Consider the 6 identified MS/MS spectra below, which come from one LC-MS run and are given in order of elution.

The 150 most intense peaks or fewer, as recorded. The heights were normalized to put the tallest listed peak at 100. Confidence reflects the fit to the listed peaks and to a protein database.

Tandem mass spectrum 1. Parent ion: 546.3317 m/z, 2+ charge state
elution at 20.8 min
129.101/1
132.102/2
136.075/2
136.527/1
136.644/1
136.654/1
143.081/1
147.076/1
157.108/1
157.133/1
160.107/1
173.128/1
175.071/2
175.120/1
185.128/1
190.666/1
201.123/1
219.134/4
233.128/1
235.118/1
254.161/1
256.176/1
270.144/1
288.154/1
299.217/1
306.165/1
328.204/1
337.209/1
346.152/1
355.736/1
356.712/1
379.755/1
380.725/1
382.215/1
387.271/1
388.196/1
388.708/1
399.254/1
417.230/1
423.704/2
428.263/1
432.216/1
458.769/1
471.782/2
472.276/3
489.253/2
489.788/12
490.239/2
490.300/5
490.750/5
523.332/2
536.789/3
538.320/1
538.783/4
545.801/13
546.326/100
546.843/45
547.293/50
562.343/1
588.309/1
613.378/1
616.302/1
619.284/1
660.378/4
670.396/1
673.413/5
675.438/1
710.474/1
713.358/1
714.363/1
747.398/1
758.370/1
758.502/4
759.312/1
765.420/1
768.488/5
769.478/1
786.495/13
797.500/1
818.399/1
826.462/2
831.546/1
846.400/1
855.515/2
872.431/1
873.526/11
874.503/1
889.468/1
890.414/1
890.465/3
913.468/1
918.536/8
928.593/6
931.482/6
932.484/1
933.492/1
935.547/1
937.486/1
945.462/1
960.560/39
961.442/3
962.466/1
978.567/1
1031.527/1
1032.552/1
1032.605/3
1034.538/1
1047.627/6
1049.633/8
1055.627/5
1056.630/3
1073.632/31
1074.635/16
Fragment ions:
- 132.102: y1 +L
- 219.134: y2 +S
- 306.165: y3 +S
- 675.438: y6 +KKI
- 831.546: y7 +R
- 928.593: y8 +P
- 673.413: b5
- 337.209: b5++
- 786.495: b6 +I
- 873.526: b7 +S
- 960.560: b8 +S
- 201.123: y2-H2O
- 288.154: y3-H2O
- 328.204: b5-H2O++
- 768.488: b6-H2O
- 855.515: b7-H2O
- 428.263: b7-H2O++
- 471.782: b8-H2O++
- 472.276: b8-NH3++
- 233.128: a2
- 758.502: a6
- 136.075: imm Y
Leading candidate: YPRKKISSL
Probability correct: 99%

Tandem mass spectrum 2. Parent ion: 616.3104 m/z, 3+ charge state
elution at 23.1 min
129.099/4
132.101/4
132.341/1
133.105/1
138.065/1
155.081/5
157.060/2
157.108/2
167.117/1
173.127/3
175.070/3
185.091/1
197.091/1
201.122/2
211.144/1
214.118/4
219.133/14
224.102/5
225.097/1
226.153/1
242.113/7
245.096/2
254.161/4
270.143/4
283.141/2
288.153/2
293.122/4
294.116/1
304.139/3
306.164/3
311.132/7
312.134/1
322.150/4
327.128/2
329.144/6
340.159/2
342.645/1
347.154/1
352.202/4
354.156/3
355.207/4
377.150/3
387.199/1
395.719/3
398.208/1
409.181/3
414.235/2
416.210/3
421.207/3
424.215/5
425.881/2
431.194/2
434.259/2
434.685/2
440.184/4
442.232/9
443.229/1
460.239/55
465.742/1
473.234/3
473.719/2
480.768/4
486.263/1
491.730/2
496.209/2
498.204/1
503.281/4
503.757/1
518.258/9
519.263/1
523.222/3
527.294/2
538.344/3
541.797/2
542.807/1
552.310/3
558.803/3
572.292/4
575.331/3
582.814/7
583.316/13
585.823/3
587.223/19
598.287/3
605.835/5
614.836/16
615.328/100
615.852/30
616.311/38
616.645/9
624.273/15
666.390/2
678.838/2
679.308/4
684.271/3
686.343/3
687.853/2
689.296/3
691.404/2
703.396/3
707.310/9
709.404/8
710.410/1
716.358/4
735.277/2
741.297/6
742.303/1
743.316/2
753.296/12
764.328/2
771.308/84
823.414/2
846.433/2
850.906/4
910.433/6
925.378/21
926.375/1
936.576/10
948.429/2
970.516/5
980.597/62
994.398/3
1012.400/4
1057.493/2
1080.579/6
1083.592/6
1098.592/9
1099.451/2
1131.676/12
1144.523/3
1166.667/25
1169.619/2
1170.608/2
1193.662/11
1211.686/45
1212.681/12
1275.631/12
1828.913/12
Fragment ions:
- 416.210: y4
- 473.234: y5 +G
- 686.343: y7 +NV
- 823.414: y8 +H
- 910.433: y9 +S
- 1057.493: y10 +F
- 1144.523: y11 +S
- 254.161: b2 +RP
- 703.396: b7
- 352.202: b7++
- 395.719: b8++ +S
- 1275.631: b12
- 687.853: b13++ +V
- 716.358: b14++ +G
- 850.906: b17++ +PGD
- 398.208: y4-H2O
- 387.199: b8-NH3++
- 460.239: b9-H2O++
- 503.757: b10-H2O++
- 572.292: b11-H2O++
- 678.838: b13-H2O++
- 616.311: p+++
- 616.645: p+++ M+1
Leading candidate: RPGGVVHSFSHNVGPGDK
Probability correct: 90%

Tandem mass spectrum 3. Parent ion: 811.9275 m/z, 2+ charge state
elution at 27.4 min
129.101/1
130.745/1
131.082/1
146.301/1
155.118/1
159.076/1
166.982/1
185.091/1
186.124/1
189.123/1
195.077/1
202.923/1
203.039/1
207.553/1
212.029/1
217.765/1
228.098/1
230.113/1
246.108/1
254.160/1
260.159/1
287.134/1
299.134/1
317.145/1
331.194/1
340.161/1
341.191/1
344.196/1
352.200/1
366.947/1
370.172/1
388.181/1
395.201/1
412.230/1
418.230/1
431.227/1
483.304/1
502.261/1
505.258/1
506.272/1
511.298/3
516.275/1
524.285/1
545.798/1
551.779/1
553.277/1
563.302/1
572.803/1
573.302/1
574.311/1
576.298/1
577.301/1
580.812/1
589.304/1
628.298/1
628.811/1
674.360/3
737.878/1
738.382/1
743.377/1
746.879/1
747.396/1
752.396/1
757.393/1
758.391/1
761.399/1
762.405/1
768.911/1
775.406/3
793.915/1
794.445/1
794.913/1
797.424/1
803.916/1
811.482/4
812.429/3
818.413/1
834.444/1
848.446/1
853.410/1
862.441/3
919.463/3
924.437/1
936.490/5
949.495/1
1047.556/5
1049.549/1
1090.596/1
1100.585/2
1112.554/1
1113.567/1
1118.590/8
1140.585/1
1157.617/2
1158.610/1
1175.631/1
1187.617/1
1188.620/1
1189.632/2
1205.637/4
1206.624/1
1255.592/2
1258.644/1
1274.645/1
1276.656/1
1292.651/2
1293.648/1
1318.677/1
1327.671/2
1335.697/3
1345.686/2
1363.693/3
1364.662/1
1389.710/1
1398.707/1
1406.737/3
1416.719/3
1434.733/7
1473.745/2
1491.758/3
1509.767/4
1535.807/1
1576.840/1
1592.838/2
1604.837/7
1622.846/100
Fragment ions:
- 189.123: y2 +GL
- 260.159: y3 +A
- 331.194: y4 +A
- 418.230: y5 +S
- 505.258: y6 +S
- 576.298: y7 +A
- 848.446: y10 +SGK
- 949.495: y11 +T
- 1112.554: y12 +Y
- 1535.807: y16
- 185.091: b2 +SP
- 341.191: b3 +R
- 412.230: b4 +A
- 511.298: b5 +V
- 674.360: b6 +Y
- 775.406: b7 +T
- 862.441: b8 +S
- 919.463: b9 +G
- 1047.556: b10 +K
- 524.285: b10++
- 1118.590: b11 +A
- 1205.637: b12 +S
- 1292.651: b13 +S
- 1363.693: b14 +A
- 1434.733: b15 +A
- 1491.758: b16 +G
- 395.201: b4-NH3
- 757.393: b7-H2O
- 1100.585: b11-H2O
- 1187.617: b12-H2O
- 1274.645: b13-H2O
- 1345.686: b14-H2O
- 1416.719: b15-H2O
- 1473.745: b16-H2O
- 483.304: a5
- 834.444: a8
- 1090.596: a11
- 1335.697: a14
- 1406.737: a15
- 1622.846: p
- 228.098: internal TSG-H2O
- 230.113: internal SAA
- 246.108: internal TSG
- 287.134: internal SAAG
- 317.145: internal ASSA
- 577.301: y7 M+1
- 758.391: b7-H2O M+1
- 1113.567: y12 M+1
- 1188.620: b12-H2O M+1
- 1293.648: b13 M+1
Leading candidate: SPRAVYTSGKASSAAGL
Probability correct: 99%

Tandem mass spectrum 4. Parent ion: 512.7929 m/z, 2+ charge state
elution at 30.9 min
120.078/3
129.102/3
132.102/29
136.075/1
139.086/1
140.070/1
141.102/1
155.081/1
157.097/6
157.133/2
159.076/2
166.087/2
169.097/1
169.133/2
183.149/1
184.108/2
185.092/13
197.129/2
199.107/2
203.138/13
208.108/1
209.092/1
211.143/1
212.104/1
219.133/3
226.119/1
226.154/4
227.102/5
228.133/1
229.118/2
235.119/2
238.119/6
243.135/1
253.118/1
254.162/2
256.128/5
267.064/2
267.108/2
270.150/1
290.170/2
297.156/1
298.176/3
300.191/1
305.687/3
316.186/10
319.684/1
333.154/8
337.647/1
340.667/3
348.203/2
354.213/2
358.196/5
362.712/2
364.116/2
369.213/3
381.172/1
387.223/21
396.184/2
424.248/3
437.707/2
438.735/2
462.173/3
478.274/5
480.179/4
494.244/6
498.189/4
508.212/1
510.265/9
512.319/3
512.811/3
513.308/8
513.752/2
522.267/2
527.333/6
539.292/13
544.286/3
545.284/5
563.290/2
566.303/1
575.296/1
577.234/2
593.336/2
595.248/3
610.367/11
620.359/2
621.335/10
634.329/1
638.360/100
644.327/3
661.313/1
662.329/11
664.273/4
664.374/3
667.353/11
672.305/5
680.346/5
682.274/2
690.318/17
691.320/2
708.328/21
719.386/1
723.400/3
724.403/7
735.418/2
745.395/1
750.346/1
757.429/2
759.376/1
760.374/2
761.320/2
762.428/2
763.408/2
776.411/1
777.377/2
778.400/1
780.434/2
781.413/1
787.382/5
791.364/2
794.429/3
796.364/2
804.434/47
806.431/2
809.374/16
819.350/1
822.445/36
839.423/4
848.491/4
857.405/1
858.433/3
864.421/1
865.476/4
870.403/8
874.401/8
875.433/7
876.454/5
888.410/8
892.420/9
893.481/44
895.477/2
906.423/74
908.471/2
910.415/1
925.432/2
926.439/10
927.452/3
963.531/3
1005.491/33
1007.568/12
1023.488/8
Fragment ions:
- 132.102: y1 +L
- 203.138: y2 +A
- 290.170: y3 +S
- 387.223: y4 +P
- 226.154: b2 +KP
- 354.213: b3 +Q
- 539.292: b5 +AN
- 270.150: b5++
- 638.360: b6 +V
- 319.684: b6++
- 735.418: b7 +P
- 822.445: b8 +S
- 893.481: b9 +A
- 369.213: y4-H2O
- 781.413: y8-H2O
- 522.267: b5-NH3
- 621.335: b6-NH3
- 804.434: b8-H2O
- 876.454: b9-NH3
- 438.735: b9-NH3++
- 610.367: a6
- 157.097: internal PS-CO
- 159.076: internal SA
- 169.133: internal VP-CO
- 185.092: internal PS
- 197.129: internal VP
- 226.119: internal PQ
- 238.119: internal PSA-H2O
- 256.128: internal PSA
- 297.156: internal PQA
- 510.265: internal PQANV
Leading candidate: KPQANVPSAL
Probability correct: 99%

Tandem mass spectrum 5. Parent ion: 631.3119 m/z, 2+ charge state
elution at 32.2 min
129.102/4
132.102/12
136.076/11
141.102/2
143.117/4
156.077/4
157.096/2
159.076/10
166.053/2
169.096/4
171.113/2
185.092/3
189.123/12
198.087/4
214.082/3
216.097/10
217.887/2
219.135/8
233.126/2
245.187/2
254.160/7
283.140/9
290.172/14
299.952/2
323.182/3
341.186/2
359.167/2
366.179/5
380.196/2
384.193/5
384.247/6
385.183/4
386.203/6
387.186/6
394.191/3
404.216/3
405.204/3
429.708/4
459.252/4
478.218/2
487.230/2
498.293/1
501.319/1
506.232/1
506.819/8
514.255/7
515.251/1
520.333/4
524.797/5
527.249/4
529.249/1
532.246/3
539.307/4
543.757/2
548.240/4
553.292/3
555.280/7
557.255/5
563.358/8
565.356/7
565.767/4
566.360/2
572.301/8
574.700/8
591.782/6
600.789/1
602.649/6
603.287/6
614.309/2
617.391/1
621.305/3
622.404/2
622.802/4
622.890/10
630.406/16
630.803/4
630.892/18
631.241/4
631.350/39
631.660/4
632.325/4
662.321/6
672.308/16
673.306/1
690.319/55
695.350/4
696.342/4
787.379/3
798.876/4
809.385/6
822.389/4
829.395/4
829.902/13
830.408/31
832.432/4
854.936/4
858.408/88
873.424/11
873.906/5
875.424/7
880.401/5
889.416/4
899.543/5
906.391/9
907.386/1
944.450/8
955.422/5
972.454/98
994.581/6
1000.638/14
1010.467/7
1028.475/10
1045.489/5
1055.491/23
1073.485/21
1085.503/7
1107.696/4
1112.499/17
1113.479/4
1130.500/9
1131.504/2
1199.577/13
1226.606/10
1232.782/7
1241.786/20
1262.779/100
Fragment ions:
- 132.102: y1 +L
- 189.123: y2 +G
- 290.172: y3 +T
- 404.216: y4 +N
- 572.301: y6 +PA
- 532.246: b4
- 603.287: b5 +A
- 690.319: b6 +S
- 787.379: b7 +P
- 394.191: b7++
- 858.408: b8 +A
- 429.708: b8++
- 972.454: b9 +N
- 1073.485: b10 +T
- 1130.500: b11 +G
- 565.767: b11++
- 171.113: y2-H2O
- 386.203: y4-H2O
- 387.186: y4-NH3
- 555.280: y6-NH3
- 672.308: b6-H2O
- 385.183: b7-H2O++
- 955.422: b9-NH3
- 478.218: b9-NH3++
- 1055.491: b10-H2O
- 1112.499: b11-H2O
- 1113.479: b11-NH3
- 557.255: b11-NH3++
- 233.126: a2
- 662.321: a6
- 622.802: p-NH3++
- 141.102: internal PA-CO
- 157.096: internal SP-CO
- 159.076: internal AS
- 169.096: internal PA
- 185.092: internal SP
- 198.087: internal NT-H2O
- 216.097: internal NT
- 254.160: internal PR
- 283.140: internal PAN
- 136.076: imm Y
- 673.306: b6-H2O M+1
- 1131.504: b11 M+1
Leading candidate: YPRDASPANTGL
Probability correct: 99%

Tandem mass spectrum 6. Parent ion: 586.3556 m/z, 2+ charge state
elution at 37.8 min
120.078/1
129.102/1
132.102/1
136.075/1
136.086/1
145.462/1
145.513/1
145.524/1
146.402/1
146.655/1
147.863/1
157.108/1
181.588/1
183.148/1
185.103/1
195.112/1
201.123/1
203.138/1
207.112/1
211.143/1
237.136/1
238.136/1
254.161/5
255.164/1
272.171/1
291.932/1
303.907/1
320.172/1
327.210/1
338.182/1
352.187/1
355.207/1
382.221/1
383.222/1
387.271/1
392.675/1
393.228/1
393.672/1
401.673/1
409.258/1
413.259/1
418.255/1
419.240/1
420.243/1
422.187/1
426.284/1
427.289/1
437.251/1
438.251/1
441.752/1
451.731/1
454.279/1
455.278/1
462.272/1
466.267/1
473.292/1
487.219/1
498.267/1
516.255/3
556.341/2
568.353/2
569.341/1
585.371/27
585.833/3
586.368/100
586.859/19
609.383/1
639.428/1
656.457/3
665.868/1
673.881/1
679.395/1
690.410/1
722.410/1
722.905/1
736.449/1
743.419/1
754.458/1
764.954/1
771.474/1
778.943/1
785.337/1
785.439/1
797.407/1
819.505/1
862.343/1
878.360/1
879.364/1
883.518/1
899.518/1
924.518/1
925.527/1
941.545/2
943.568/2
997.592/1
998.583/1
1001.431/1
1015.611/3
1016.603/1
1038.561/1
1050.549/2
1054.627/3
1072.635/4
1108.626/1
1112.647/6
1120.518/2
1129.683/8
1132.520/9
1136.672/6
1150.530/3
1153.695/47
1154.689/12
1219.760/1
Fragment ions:
- 387.271: y3 +RIV
- 656.457: y5 +LR
- 771.474: y6 +D
- 1015.611: y8 +PF
- 254.161: b2 +RP
- 516.255: b4 +FD
- 785.439: b6 +LR
- 393.228: b6++
- 941.545: b7 +R
- 1054.627: b8 +I
- 639.428: y5-NH3
- 754.458: y6-NH3
- 997.592: y8-H2O
- 998.583: y8-NH3
- 237.136: b2-NH3
- 924.518: b7-NH3
- 462.272: b7-H2O++
- 120.078: imm F
- 255.164: b2 M+1
- 925.527: b7-NH3 M+1
Leading candidate: RPFDLRRIV
Probability correct: 99%

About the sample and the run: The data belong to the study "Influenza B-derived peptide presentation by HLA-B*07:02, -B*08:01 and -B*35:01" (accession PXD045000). The sample analysed here came from Homo sapiens. Conditions of this sample: strain: C1R.B*07:02; material: B-lymphoblastoid cells; genotype: transfected with HLA-B*07:02; treatment: uninfected; extract: HLA class I peptides immunopurified with W6/32 antibody; fraction: pool 1. Proteolytic digestion was not part of the sample preparation. Recorded on Q Exactive.